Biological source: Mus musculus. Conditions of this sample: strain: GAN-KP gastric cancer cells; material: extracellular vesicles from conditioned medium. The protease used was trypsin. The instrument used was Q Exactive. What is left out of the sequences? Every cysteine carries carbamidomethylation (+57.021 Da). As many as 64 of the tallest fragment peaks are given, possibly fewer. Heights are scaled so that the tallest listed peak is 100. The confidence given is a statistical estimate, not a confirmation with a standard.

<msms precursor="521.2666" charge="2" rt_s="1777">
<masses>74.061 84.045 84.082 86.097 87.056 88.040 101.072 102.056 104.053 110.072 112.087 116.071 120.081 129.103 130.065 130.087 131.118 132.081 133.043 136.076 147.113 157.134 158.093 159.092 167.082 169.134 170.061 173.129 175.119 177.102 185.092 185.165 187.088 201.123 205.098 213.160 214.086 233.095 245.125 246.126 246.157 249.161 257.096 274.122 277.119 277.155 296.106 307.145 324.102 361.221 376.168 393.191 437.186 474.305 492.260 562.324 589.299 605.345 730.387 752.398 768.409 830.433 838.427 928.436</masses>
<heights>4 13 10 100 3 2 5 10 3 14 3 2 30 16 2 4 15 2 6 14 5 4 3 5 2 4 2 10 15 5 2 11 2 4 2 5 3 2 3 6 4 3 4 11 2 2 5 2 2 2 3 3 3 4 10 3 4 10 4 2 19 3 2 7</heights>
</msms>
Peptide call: ICYIVMSR (99%)
Modifications: only the fixed ones; Theoretical neutral mass: 1040.5147 Da; Backbone bonds with an ion: 6 of 7; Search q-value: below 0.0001; Source protein: CUB domain-containing protein 1 (Cdcp1, Q5U462); Residues whose order the peaks leave open: M6-S7
What each peak is: 86.097 (L/I immonium) | 104.053 (M immonium) | 112.087 (R-NH3 immonium) | 133.043 (C(cam) immonium) | 136.076 (Y immonium) | 158.093 (y1-NH3+) | 175.119 (y1+) | 185.165 (internal IV-CO) | 213.160 (internal IV) | 245.125 (y2-NH3+) | 246.126 (a2+) | 249.161 (internal YI-CO) | 274.122 (b2+) | 277.155 (internal YI) | 296.106 (internal CY-CO) | 324.102 (internal CY) | 376.168 (y3-NH3+) | 393.191 (y3+) | 437.186 (b3+) | 492.260 (y4+) | 605.345 (y5+) | 768.409 (y6+) | 928.436 (y7+)